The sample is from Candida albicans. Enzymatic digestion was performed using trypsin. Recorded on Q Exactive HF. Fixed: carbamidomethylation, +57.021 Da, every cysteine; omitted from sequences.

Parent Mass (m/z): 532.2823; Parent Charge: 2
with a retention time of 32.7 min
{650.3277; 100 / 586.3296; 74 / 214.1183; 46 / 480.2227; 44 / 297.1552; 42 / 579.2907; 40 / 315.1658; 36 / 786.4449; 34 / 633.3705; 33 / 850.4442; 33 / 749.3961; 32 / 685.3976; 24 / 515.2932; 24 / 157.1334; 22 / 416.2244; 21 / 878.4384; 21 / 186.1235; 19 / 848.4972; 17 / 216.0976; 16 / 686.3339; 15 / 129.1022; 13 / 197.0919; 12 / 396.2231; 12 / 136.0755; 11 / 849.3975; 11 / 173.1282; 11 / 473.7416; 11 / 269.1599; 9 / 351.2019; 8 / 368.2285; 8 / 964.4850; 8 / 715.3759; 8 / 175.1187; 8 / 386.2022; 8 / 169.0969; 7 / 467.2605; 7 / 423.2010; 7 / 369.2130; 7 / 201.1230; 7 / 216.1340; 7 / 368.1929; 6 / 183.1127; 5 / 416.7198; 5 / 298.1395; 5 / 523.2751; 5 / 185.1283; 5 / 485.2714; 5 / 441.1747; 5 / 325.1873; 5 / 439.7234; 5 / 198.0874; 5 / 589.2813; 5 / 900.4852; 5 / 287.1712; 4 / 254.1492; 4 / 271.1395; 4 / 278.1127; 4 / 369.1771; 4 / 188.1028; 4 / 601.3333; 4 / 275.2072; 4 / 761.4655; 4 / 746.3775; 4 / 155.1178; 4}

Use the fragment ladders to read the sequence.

Precursor (2+) at m/z 532.2823: neutral mass 1062.550 Da.

In the y series, reading runs from the C-terminus and begins at water plus a proton (19.018):
y1 175.1187: +156.1009 = R
y3 423.2010: +248.0823 = perhaps M(+15.99) + T (order unknown)
y4 480.2227: +57.0217 = G
y5 579.2907: +99.0680 = V
y6 650.3277: +71.0370 = A
y7 749.3961: +99.0684 = V
y8 850.4442: +101.0481 = T
y9 964.4850: +114.0408 = N
Final y -> MH+: 99.07 = V

b ladder as read from the N-terminus, with a proton (1.007) as the base:
b2 214.1183: +213.1110 = perhaps G + R, or N + V (order unknown)
b3 315.1658: +101.0475 = T
b5 485.2714: +170.1056 = perhaps A + V, or G + L/I (order unknown)

These steps get as far as VNTVAVG<248.0823>R, leaving the gaps open.

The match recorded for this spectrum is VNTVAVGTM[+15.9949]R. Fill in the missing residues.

248.0823: TM[+15.9949], 248.083 by calculation
Peptide mass: 1062.549 Da (calculated).

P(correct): 99%
Peak labels: {"int. TV-CO": 173.1282, "y1": 175.1187, "int. TV-H2O": 183.1127, "a2": 186.1235, "int. NT-CO": 188.1028, "b2-NH3": 197.0919, "int. NT-H2O": 198.0874, "int. TV": 201.1230, "b2": 214.1183, "int. NT": 216.0976, "a3": 287.1712, "b3-H2O": 297.1552, "b3-NH3": 298.1395, "b3": 315.1658, "int. NTVA": 386.2022, "b4-H2O": 396.2231, "y4-CH4SO": 416.2244, "y8-H2O++": 416.7198, "y3": 423.2010, "b5-H2O": 467.2605, "y9-H2O++": 473.7416, "y4": 480.2227, "b5": 485.2714, "y5-CH4SO": 515.2932, "precursor-H2O++": 523.2751, "y5": 579.2907, "y6-CH4SO": 586.3296, "y6": 650.3277, "y7-CH4SO": 685.3976, "y7": 749.3961, "y8-CH4SO": 786.4449, "y8": 850.4442, "y9-CH4SO": 900.4852, "y9": 964.4850}